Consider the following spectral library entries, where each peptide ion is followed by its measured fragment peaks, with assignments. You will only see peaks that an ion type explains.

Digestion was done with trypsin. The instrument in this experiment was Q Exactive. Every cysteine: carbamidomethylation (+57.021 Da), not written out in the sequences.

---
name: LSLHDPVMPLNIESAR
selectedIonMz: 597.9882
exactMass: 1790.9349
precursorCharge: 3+
mass: [104.0537,110.0718,158.0926,175.1195,183.1496,200.1400,211.1448,228.1340,253.0941,325.1880,333.1895,366.1779,423.2715,451.2672,453.2101,462.2326,548.2825,566.2945,575.3168,663.3461,672.3307,689.3596,734.4191,762.4160,802.4446,882.4674,893.4562,899.4980]
i: [354,282,165,317,410,124,173,129,338,254,301,186,76,90,176,364,115,595,306,118,140,948,297,415,366,136,271,999]
ion: ["immonium M","immonium H","y1-NH3","y1","internal PL-CO","internal LN-CO","internal PL","internal LN","internal HD","internal PLN","y3","internal LHD","a4","b4","internal SLHD","y4","b5-H2O","b5","y5","b6","y6-NH3","y6","a7","b7","y7","y8-NH3","b8","y8"]
Chance of being right: 0.99

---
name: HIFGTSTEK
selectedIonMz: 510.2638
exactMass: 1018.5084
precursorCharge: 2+
mass: [102.0555,110.0718,120.0810,129.1027,130.0870,147.1130,223.1558,251.1501,258.1455,377.2036,380.2079,622.3041,769.3678,882.4495]
i: [97,999,85,336,198,210,716,242,125,42,120,95,149,44]
ion: ["immonium E","immonium H","immonium F","y1-H2O","y1-NH3","y1","a2","b2","y2-H2O","y3","b3-H2O","y6","y7","y8"]
Chance of being right: 0.99

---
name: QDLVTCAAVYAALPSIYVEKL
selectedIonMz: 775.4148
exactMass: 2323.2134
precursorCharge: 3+
mass: [136.0762,157.0978,167.0818,185.0927,201.1243,207.1138,235.1087,235.1441,244.0938,260.1976,263.1402,277.1559,280.1665,298.1769,303.1125,306.1465,357.1774,389.2410,404.1634,456.2480,461.2412,488.3091,560.3124,651.3739,689.3542,770.3588,788.3613,841.3889,859.4015,940.4602,948.5411,958.4683]
i: [999,41,95,148,51,81,150,84,67,139,87,40,217,195,42,99,107,70,44,53,200,42,88,107,93,47,220,139,391,84,326,307]
ion: ["immonium Y","internal PS-CO","internal PS-H2O","internal PS","internal VT","internal YA-CO","internal YA","internal VY-CO","b2","y2","internal VY","internal IY","internal LPS-H2O","internal LPS","internal CAA","internal YAA","b3","y3","internal TCAA","b4","internal PSIY","y4","internal PSIYV","y5","internal PSIYVE","b7-H2O","b7","b8-H2O","b8","b9-H2O","y8","b9"]
Chance of being right: 0.99